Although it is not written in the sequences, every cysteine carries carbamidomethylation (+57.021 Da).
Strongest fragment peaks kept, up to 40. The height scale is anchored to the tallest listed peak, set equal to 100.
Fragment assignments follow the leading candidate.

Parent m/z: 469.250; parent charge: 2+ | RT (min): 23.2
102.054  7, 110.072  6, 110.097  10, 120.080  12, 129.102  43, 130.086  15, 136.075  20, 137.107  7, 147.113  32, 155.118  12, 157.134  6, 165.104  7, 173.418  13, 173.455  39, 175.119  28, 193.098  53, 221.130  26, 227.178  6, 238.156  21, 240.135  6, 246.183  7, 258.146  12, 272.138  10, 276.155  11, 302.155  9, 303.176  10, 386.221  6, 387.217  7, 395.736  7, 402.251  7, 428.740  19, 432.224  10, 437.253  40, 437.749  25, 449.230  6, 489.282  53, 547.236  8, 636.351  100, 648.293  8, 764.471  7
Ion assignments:
  175.119 y1 +R
  402.251 y3 +IN
  489.282 y4 +S
  636.351 y5 +F
  302.155 b2 +(ac)-MK
  449.230 b3 +F
  272.138 y2-NH3
  120.080 immonium F
Top hit: (ac)-MKFSINR [probable]
Elemental formula: C41H68N12O11S; Monoisotopic mass: 936.4851 Da; Matched intensity: 31%; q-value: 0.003; Order not fixed by the main ion series: M1-K2, I5-N6

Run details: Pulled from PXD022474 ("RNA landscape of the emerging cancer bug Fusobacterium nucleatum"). The sample was taken from Fusobacterium nucleatum subsp. nucleatum ATCC 23726. Sample details: strain: ATCC 23726. enzyme=trypsin. The peptide ions were fragmented by HCD; the mass spectrometer was Orbitrap Fusion.